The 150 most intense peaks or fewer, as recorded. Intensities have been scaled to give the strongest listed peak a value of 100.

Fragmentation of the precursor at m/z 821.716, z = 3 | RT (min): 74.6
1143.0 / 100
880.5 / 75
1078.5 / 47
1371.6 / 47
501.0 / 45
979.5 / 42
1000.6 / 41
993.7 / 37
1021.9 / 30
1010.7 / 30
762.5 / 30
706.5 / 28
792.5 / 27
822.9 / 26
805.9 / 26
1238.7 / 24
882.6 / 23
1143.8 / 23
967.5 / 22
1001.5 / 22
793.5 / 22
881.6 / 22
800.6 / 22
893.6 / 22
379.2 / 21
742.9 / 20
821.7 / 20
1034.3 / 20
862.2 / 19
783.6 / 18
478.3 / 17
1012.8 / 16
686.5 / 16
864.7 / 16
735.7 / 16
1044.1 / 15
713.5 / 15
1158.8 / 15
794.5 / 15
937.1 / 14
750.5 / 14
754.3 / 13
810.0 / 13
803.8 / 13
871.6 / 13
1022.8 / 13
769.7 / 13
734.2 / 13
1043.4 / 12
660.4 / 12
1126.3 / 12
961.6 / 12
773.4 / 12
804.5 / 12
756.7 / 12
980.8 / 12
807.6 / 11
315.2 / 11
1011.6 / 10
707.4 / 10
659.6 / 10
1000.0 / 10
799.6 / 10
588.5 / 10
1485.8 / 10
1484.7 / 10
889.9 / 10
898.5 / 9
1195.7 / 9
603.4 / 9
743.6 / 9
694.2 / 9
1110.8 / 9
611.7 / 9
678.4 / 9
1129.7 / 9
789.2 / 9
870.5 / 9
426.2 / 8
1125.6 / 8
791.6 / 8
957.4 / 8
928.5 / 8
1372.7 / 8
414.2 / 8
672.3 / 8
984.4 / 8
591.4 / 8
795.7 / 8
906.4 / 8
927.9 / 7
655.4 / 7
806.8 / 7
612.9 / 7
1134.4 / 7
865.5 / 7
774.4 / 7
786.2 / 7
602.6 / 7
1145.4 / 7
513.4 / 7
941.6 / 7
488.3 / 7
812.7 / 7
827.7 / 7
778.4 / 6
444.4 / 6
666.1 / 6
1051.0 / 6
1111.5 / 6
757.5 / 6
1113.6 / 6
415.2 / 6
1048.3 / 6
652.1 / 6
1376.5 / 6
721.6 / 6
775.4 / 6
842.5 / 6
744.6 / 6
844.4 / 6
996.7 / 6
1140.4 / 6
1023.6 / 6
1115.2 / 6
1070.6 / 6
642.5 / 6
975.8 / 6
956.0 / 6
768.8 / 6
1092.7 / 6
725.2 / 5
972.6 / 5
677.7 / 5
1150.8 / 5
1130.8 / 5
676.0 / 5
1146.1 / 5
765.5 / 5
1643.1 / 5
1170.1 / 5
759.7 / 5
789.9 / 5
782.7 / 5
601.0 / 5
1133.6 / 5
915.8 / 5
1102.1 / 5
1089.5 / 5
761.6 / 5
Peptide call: AAATESFGYNTEEIVSSDIVGM(+15.99)R
Match confidence: 0.99
Modified residues: oxidation on M22
Monoisotopic mass: 2462.1271 Da
Matched intensity: 32%
Bond coverage: 14 of 22
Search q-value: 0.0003
Protein: Glyceraldehyde-3-phosphate dehydrogenase (SAMN02745229_03712, A0A1M6EF42)
Location: 272-294
Order not fixed by the main ion series: S6-F7, G8-Y9, N10-T11, G21-R23
Peak identities: [(315.2, "b4"), (379.2, "y3"), (426.2, "b5-H2O"), (444.4, "b5"), (478.3, "y4"), (591.4, "y5"), (660.4, "b7-H2O"), (676.0, "y12++"), (678.4, "b7"), (686.5, "b13++"), (706.5, "y6"), (707.4, "y6 isotope"), (742.9, "b14++"), (783.6, "y14++ or b15-H2O++"), (792.5, "b15++"), (793.5, "y7"), (870.5, "a9 or b17-H2O++"), (880.5, "y8"), (881.6, "y8 isotope"), (893.6, "y16++"), (898.5, "b9"), (937.1, "b18++"), (979.5, "y9"), (993.7, "b19++"), (1010.7, "y18++"), (1034.3, "b20-H2O++"), (1043.4, "b20++"), (1092.7, "y10"), (1113.6, "b11"), (1125.6, "y20++"), (1371.6, "b13"), (1372.7, "b13 isotope"), (1484.7, "b14"), (1485.8, "b14 isotope")]

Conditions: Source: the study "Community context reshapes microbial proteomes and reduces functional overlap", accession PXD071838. The peptides result from digestion with trypsin. MS2 fragmentation method: CID. Fragment tolerance: 0.5 m/z.